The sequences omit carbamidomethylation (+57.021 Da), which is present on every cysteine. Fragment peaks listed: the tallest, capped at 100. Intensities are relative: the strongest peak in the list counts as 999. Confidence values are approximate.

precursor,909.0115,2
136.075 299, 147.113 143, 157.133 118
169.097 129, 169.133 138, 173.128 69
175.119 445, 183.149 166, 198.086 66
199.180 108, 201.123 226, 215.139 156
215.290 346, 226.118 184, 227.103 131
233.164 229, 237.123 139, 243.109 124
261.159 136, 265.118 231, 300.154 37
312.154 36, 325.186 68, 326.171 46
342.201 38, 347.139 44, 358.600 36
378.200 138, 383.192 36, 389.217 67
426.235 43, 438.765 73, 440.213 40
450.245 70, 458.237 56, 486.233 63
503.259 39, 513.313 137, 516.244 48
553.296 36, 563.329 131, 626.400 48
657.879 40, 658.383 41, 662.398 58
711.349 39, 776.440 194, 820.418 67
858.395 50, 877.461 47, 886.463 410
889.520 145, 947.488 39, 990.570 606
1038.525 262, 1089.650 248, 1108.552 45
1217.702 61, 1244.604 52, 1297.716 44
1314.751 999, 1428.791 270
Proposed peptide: FLQNPQVTLNVLQFR, very strong, 99%
Calculated mass: 1815.9996 Da | Precursor mass error: +4.9 ppm | Bond coverage: 11 of 14 | Residues the ladder does not order: F1-L2, Q6-V7, Q13-F14
Ions assigned: 173.128 -> internal VT-CO, 175.119 -> y1, 201.123 -> internal VT, 215.139 -> internal TL, 226.118 -> internal PQ, 233.164 -> a2, 243.109 -> internal QN, 261.159 -> b2, 325.186 -> internal PQV, 389.217 -> b3, 426.235 -> internal PQVT, 450.245 -> y3, 486.233 -> b4-NH3, 503.259 -> b4, 563.329 -> y4, 657.879 -> y11++, 658.383 -> y11++ 13C, 662.398 -> y5, 711.349 -> b6-NH3, 776.440 -> y6, 889.520 -> y7, 990.570 -> y8, 1217.702 -> y10, 1297.716 -> y11-NH3, 1314.751 -> y11, 1428.791 -> y12

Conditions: Enzymatic digestion was performed using trypsin. The spectra were recorded on Q Exactive.